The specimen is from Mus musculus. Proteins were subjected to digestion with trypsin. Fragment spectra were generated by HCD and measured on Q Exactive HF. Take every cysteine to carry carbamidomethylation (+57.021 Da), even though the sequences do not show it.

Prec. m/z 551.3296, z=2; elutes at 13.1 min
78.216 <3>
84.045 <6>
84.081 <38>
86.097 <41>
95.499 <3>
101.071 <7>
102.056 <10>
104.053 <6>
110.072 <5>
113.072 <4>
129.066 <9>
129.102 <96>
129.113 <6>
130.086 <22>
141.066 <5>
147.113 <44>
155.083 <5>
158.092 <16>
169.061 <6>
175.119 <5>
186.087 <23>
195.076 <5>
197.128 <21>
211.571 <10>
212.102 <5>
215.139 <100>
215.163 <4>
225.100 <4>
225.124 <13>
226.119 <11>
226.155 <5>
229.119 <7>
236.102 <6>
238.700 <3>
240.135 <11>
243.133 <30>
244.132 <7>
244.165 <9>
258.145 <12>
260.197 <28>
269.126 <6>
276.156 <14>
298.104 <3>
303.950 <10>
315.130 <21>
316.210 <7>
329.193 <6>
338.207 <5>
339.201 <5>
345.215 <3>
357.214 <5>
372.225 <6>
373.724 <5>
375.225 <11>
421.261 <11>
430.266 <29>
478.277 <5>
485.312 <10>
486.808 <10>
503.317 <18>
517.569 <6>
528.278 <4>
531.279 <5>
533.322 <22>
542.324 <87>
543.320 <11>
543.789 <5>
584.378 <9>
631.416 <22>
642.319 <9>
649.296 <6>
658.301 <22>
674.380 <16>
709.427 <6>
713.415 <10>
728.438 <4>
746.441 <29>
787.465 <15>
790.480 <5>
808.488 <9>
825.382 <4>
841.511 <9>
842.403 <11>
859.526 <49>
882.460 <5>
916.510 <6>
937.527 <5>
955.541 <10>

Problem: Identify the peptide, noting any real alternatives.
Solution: EILDKKVEK (prob. 0.99)

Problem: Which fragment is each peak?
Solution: 215.139 a_2; 129.102 y_1-H2O; 542.324 precursor-H2O 2+; 859.526 y_7; 147.113 y_1; 86.097 Imm-L/I; 84.081 Imm-K-NH3; 243.133 b_2; 430.266 y_7 2+; 746.441 y_6; 631.416 y_5; 130.086 y_1-NH3; 503.317 y_4; 276.156 y_2; 225.124 b_2-H2O; 258.145 y_2-H2O; 421.261 y_7-H2O 2+; 375.225 y_3; 102.056 a_1; 955.541 b_8; 486.808 y_8 2+; 485.312 y_4-H2O; 841.511 y_7-H2O; 808.488 b_7-H2O; 244.132 internal DK; 316.210 y_5 2+; 229.119 internal LD; 372.225 internal DKK; 709.427 b_6-H2O; 84.045 Imm-E-H2O; 373.724 y_6 2+; 357.214 y_3-H2O; 937.527 b_8-H2O; 478.277 b_8 2+; 338.207 b_3-H2O; 728.438 y_6-H2O